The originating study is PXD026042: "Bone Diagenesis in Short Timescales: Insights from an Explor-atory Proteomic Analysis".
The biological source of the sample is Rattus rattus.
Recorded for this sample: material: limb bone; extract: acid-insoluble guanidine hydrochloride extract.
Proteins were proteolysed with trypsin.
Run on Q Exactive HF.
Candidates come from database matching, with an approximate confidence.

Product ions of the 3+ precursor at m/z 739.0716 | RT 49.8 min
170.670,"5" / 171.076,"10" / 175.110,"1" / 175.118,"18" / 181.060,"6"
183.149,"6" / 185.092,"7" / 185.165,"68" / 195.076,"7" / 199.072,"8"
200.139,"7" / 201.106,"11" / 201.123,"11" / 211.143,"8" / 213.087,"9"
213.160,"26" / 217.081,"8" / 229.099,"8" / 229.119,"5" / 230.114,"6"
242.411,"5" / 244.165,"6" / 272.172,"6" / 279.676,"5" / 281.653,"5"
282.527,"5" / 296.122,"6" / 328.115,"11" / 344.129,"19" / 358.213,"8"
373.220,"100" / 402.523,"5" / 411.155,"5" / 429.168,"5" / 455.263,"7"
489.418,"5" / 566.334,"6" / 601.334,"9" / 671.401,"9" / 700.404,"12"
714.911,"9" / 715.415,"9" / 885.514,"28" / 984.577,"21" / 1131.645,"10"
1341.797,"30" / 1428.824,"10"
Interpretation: IVESETQSPLFVGKVIDPTR - secure, 99%
Modified residues: none; Elemental formula: C99H163N25O32; Explained intensity: 75%; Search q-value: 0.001; From protein: Alpha-1-antiproteinase (Serpina1, P17475); Location: 392-411; Precursor neutral mass: 2214.193 Da
Peaks accounted for:
373.220  y3
185.165  a2
1341.797  y12
885.514  y8
213.160  b2
984.577  y9
175.118  y1
700.404  y6
201.123  internal VE-28
1131.645  y10
1428.824  y13
601.334  y5
715.415  y13(2+) iso1
671.401  y12(2+)
714.911  y13(2+)
213.087  internal DP
358.213  internal PLF
211.143  internal PL
217.081  internal ES
199.072  internal ES-18
185.092  internal SP
566.334  y10(2+)
183.149  internal PL-28
230.114  internal TQ
229.119  internal VE